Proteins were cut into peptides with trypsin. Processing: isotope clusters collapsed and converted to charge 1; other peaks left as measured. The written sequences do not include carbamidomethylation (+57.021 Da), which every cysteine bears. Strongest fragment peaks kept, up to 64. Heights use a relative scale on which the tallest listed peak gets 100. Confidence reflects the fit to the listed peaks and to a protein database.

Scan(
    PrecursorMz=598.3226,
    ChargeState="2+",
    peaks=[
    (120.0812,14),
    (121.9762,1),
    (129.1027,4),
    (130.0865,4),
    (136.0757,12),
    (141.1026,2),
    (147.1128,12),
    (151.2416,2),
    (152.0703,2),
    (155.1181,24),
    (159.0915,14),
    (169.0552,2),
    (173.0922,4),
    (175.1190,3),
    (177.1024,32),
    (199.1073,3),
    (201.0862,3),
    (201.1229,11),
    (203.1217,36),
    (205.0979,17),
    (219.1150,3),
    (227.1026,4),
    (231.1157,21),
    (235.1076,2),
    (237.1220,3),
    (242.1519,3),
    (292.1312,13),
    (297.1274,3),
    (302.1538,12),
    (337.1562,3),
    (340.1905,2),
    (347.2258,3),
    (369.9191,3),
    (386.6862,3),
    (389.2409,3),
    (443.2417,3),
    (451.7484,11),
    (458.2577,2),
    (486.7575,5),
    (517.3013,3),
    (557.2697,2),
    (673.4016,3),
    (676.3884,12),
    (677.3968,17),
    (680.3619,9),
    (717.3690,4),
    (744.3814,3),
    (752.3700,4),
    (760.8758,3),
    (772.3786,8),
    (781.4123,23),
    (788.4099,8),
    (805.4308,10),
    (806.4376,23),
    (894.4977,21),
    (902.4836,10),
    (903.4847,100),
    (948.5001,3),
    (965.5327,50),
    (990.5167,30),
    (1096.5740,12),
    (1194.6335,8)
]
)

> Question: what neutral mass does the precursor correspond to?
1194.631 Da [(m/z − 1.00728) × 2].

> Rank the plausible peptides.
VMALTYQLEK
P(correct): 99%

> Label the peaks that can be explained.
y1-H2O (129.10), y1-NH3 (130.09), imm. Y (136.08), y1 (147.11), a2 (203.12), b2 (231.12), b3 (302.15), y3 (389.24), y4 (517.30), y5 (680.36), y6 (781.41), y7 (894.50), b8-H2O (902.48), y8-NH3 (948.50), y8 (965.53), y9 (1096.57)

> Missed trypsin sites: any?
None were missed.